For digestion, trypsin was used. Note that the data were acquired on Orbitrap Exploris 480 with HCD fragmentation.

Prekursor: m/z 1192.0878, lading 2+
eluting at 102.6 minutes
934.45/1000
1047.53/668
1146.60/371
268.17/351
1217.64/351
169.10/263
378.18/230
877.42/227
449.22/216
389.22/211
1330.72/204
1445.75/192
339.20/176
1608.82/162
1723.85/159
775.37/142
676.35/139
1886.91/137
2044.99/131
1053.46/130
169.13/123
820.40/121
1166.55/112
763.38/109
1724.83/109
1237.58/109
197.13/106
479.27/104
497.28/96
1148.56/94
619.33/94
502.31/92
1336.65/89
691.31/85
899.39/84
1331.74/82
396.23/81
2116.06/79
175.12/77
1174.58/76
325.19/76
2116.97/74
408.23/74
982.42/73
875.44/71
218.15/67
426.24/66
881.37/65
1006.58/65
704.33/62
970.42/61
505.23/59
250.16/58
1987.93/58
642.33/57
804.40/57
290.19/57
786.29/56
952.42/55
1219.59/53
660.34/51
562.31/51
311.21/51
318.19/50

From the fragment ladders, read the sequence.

Precursor m/z = 1192.0878, charge = 2+, neutral mass = 2382.161 Da.

Take water plus a proton (19.018) as the start and read the y series from the C-terminus:
y2 218.15: +199.13 = a gap (could be A + K, in either order)
y3 378.18: +160.03 = C(+57.02)
y4 449.22: +71.04 = A
y5 562.31: +113.09 = L/I
y6 619.33: +57.02 = G
y7 676.35: +57.02 = G
y8 763.38: +87.03 = S
y9 820.40: +57.02 = G
y10 877.42: +57.02 = G
y11 934.45: +57.03 = G
y12 1047.53: +113.08 = L/I
y13 1146.60: +99.07 = V
y14 1217.64: +71.04 = A
y15 1330.72: +113.08 = L/I
y16 1445.75: +115.03 = D
y17 1608.82: +163.07 = Y
y18 1723.85: +115.03 = D
y19 1886.91: +163.06 = Y
y21 2044.99: +158.08 = a gap (could be A + S, or G + T, in either order)
Whole peptide (MH+) minus the last y ion: 338.18 = a gap, left open

Here is the b series, read from the N-terminus and starting from a proton (1.007):
b2 169.10: +168.09 = a gap (could be A + P, in either order)
b3 268.17: +99.07 = V
b4 339.20: +71.03 = A
b5 396.23: +57.03 = G
b6 497.28: +101.05 = T
b7 660.34: +163.06 = Y
b8 775.37: +115.03 = D
b10 1053.46: +278.09 = a gap (could be D + Y, or F + M, or M + M(+15.99), in either order)
b11 1166.55: +113.09 = L/I
b12 1237.58: +71.03 = A
b13 1336.65: +99.07 = V

From these steps alone: (168.09 Da)VAGTYDYDLAVLGGGSGGLAC(+57.02)(199.13 Da). Leu and Ile weigh the same, so both are written L.

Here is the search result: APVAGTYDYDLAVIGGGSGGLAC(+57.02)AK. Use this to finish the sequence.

The gap of 168.09 is AP, calculated 168.090.
The gap of 199.13 is AK, calculated 199.132.
Calculated mass 2382.153 Da; observed 2382.161 Da.

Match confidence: almost certain
Annotated peaks:
169.10  b2
169.13  internal-PV-CO
197.13  internal-PV
218.15  y2
250.16  b3-H2O
268.17  b3
311.21  a4
325.19  internal-PVAG
339.20  b4
378.18  y3
396.23  b5
426.24  internal-PVAGT
449.22  y4
479.27  b6-H2O
497.28  b6
562.31  y5
619.33  y6
642.33  b7-H2O
660.34  b7
676.35  y7
763.38  y8
775.37  b8
820.40  y9
877.42  y10
934.45  y11
1047.53  y12
1053.46  b10
1146.60  y13
1166.55  b11
1217.64  y14
1237.58  b12
1330.72  y15
1336.65  b13
1445.75  y16
1608.82  y17
1723.85  y18
1886.91  y19
2044.99  y21